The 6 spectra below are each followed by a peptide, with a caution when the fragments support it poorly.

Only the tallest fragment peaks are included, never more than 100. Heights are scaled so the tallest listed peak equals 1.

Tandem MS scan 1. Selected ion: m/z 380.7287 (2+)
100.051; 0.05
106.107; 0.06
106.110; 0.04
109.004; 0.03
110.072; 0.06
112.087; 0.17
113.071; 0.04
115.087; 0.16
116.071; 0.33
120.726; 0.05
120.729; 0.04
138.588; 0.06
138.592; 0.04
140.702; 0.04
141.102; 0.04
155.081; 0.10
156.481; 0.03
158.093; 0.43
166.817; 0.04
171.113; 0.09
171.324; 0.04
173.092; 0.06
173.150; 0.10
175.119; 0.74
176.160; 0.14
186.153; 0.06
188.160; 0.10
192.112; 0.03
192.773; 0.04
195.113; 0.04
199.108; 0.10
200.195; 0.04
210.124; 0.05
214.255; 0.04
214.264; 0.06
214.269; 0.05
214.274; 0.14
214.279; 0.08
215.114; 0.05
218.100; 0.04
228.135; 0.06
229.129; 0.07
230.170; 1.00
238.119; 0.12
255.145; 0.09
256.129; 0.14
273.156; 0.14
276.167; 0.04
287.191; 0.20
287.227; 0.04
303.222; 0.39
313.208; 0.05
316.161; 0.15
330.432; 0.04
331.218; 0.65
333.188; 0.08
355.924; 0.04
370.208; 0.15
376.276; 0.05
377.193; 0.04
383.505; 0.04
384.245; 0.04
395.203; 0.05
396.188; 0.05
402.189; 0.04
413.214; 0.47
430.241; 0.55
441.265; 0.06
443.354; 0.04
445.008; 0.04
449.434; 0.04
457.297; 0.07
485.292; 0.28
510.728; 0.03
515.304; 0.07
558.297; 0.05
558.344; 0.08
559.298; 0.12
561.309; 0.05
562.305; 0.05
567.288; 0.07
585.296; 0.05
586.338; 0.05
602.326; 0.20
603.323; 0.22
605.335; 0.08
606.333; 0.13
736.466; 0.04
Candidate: unknown

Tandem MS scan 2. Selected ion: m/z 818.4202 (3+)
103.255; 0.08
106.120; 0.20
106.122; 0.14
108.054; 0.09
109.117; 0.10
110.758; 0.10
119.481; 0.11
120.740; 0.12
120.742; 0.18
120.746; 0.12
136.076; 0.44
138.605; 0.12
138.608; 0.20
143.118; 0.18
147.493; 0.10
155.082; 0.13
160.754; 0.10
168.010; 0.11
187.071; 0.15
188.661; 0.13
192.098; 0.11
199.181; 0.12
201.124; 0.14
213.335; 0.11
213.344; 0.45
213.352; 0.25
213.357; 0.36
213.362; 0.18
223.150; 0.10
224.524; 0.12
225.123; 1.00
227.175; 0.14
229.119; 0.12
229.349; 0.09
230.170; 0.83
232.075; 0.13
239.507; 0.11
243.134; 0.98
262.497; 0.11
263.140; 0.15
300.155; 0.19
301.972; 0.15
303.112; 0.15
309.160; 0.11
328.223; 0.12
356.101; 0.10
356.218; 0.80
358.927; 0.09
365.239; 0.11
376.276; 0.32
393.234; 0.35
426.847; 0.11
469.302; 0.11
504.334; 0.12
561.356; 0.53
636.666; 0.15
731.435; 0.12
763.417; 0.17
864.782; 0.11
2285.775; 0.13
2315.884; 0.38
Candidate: (ac)-SILLADIDATC(cam)AALGYSDGQK(tmt)
Confidence: fairly high
Lower-ranked matches: none found
Mass error: +1.2 ppm | Explained intensity: 44% | Species: Drosophila melanogaster
Explained peaks: [(136.076, "imm(Y)"), (225.123, "b2-H2O"), (230.170, "whole tag"), (243.134, "b2"), (300.155, "int LAD"), (303.112, "int C(cam)AA"), (328.223, "a3"), (356.218, "b3"), (376.276, "y1"), (469.302, "b4"), (504.334, "y2"), (561.356, "y3"), (763.417, "y5")]

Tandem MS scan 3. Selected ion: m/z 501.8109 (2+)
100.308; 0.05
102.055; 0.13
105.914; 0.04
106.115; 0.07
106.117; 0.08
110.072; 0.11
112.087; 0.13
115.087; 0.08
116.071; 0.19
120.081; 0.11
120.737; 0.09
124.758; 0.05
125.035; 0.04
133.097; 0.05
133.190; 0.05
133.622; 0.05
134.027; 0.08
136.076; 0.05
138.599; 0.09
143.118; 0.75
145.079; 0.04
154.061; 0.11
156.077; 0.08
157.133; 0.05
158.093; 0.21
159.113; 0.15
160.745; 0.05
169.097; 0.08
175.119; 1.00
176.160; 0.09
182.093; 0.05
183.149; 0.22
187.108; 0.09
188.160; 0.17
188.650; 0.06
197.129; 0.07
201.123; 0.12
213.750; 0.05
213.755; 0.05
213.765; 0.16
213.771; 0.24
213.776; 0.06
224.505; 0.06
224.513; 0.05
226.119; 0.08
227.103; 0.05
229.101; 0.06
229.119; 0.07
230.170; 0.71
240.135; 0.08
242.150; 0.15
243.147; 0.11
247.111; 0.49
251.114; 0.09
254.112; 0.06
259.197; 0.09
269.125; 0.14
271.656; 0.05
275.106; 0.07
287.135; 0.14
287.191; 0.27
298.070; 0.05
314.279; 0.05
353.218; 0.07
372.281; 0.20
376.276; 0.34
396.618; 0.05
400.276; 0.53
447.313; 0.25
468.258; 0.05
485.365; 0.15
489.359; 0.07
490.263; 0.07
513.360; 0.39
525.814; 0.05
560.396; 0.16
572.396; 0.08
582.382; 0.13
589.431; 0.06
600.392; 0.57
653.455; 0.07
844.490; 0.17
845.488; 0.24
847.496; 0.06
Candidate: unidentified

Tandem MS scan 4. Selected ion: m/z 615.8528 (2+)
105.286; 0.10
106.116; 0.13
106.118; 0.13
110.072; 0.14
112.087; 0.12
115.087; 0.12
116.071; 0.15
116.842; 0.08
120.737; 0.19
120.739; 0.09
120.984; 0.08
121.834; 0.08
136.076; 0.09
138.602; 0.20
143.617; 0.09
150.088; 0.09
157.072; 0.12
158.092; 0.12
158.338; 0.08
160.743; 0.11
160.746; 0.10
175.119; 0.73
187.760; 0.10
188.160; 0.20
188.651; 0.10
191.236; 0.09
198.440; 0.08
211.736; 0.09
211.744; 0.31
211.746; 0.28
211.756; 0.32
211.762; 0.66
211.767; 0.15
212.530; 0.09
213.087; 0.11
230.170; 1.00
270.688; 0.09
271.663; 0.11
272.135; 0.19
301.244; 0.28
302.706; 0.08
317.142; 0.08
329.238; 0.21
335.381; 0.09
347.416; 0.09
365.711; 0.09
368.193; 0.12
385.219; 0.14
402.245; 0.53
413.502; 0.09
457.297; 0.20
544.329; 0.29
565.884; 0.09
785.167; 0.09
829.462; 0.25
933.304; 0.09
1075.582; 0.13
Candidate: (tmt)-VQSVADLNR
Confidence: low
Lower-ranked matches: none found
Explained peaks: [(112.087, "imm(R-NH3)"), (158.092, "y1-NH3"), (175.119, "y1"), (230.170, "whole tag"), (272.135, "y2-NH3"), (301.244, "a1"), (329.238, "b1"), (385.219, "y3-NH3"), (402.245, "y3"), (457.297, "b2"), (544.329, "b3"), (829.462, "b6")]

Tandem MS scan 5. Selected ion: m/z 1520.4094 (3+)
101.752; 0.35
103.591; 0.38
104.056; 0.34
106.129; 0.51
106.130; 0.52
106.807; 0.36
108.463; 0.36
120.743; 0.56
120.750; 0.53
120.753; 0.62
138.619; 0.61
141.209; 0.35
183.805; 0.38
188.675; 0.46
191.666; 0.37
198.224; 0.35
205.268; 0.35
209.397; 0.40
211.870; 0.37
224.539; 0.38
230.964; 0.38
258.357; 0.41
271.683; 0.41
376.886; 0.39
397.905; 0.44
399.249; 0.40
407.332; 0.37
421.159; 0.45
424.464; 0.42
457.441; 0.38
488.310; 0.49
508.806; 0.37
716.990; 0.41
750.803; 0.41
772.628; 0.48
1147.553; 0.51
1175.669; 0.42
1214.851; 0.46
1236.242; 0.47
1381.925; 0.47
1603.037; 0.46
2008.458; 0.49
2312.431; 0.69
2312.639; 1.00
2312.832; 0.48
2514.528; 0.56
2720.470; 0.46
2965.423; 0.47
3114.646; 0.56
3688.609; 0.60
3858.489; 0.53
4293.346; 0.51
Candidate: no confident match

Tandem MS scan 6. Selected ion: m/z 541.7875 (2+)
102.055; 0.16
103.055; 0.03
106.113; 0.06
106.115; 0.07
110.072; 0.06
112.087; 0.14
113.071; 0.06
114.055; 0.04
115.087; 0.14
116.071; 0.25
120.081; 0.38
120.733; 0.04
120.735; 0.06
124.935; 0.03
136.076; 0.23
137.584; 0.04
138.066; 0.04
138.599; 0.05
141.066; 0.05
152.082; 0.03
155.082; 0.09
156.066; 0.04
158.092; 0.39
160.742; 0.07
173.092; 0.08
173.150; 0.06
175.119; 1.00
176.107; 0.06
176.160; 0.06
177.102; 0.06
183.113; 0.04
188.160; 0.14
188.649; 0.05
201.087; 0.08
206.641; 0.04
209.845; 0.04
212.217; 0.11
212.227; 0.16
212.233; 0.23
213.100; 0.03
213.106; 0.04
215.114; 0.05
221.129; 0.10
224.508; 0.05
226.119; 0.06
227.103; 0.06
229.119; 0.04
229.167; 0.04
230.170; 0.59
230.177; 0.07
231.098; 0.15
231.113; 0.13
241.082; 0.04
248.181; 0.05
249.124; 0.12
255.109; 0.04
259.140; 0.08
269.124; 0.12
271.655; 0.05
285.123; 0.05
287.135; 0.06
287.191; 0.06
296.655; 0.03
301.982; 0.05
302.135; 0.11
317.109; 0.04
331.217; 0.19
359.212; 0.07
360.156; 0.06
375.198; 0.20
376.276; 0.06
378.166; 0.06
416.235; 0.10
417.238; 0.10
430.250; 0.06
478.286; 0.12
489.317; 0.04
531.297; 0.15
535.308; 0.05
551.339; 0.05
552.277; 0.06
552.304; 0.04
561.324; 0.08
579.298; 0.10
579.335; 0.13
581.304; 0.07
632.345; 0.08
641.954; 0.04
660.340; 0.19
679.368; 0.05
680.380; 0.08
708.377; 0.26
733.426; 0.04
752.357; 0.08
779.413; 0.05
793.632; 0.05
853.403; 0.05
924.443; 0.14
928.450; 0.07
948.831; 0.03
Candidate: (tmt)-TFTEAER
Confidence: low
Lower-ranked matches: none found
Explained peaks: [(102.055, "imm(E)"), (112.087, "imm(R-NH3)"), (120.081, "imm(F)"), (158.092, "y1-NH3"), (175.119, "y1"), (230.170, "whole tag"), (287.135, "y2-NH3"), (302.135, "int TEA"), (331.217, "b1"), (360.156, "int FTE-H2O"), (375.198, "y3"), (378.166, "int FTE"), (478.286, "b2"), (551.339, "a3"), (561.324, "b3-H2O"), (579.335, "b3"), (680.380, "a4"), (708.377, "b4"), (752.357, "y6"), (779.413, "b5")]

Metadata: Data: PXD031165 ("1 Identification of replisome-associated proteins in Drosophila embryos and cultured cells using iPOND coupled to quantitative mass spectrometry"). Source species: Drosophila melanogaster. Recorded for this sample: material: whole embryos; time: 3-5 h after egg laying (post-MZT); extract: iPOND streptavidin pull-down of EdU-labelled nascent chromatin; multiplexed conditions: EdU pulse and thymidine chase replicates. Cleaved with trypsin. These are HCD spectra.